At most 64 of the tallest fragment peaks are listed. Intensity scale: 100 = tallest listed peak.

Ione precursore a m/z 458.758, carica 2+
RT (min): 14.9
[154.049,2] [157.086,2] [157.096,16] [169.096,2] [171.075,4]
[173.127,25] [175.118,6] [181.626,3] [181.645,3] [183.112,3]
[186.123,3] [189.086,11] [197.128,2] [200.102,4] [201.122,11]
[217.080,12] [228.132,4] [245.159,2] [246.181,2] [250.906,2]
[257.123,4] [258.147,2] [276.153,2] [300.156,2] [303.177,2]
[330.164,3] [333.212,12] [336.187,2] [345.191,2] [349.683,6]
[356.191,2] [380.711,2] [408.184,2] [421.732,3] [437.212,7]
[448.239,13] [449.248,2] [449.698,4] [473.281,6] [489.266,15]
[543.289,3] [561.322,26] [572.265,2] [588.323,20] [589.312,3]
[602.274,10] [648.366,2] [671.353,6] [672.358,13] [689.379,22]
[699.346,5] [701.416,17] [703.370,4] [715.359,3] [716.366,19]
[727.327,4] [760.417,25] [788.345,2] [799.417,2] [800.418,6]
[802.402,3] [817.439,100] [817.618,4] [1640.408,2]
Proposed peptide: VGAQLDSVK, probability 0.99
Elemental formula: C39H69N11O14
Matched intensity: 50%
From protein: Bile pigment transporter 1 (BPT1, P14772)
Organism: Saccharomyces cerevisiae
Measured neutral mass: 915.501 Da
Order not fixed by the main ion series: V8-K9
Labelled peaks: 157.096 [b2], 200.102 [int(AQ)], 228.132 [b3], 246.181 [y2], 257.123 [int(GAQ)], 333.212 [y3], 336.187 [y6-H2O^2+], 345.191 [y6^2+], 356.191 [b4], 380.711 [y7^2+], 448.239 [y4], 561.322 [y5], 672.358 [y6-NH3], 689.379 [y6], 760.417 [y7], 800.418 [y8-NH3], 817.439 [y8]

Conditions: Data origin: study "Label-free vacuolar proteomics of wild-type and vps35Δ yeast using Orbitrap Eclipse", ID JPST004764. The sample was taken from Saccharomyces cerevisiae. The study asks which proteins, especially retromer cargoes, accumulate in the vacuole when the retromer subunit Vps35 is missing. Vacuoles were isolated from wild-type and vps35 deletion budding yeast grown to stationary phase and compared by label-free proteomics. Vacuole isolation from stationary-phase cells; digestion with the Preomics iST kit; label-free DDA on an Orbitrap Eclipse with FAIMS (-45/-65 V); Proteome Discoverer search against UniProt yeast, 1% FDR. Sample details: strain: BY4741; material: isolated vacuoles; genotype: vps35 deletion; time: stationary phase. Proteolysis was carried out with trypsin. Precursors were fragmented using HCD; instrument: Orbitrap Eclipse.